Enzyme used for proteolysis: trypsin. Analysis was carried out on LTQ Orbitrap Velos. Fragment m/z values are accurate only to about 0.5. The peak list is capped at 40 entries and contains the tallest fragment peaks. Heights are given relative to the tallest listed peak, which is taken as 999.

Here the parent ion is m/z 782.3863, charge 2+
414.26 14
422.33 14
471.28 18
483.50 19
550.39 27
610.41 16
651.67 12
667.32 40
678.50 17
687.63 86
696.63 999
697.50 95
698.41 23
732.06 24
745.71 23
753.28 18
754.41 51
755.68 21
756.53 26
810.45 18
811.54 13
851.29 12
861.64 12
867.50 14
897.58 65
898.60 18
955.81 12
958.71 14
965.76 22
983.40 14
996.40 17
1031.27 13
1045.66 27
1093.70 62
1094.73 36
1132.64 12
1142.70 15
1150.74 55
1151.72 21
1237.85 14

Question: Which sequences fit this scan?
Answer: GDPGSGPVSIFGASTSK
Match probability: 99%
Alternative assignments: none

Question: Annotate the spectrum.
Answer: 422.33 [y4+], 667.32 [b8+], 687.63 [y15-H2O++], 696.63 [y15++], 754.41 [b9+], 867.50 [b10+], 897.58 [y9+], 898.60 [y9+ iso1], 1093.70 [y11+], 1094.73 [y11+ iso1], 1150.74 [y12+], 1151.72 [y12+ iso1]

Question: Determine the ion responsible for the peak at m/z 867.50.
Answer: mz=867.50; ion=b10+; description=the first 10 residues (GDPGSGPVSI), charge 1+

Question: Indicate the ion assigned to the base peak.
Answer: The identity of the m/z 696.63 peak is y15++: the last 15 residues (PGSGPVSIFGASTSK), charge 2+.

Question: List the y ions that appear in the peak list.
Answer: y4, y9, y11, y12 and y15.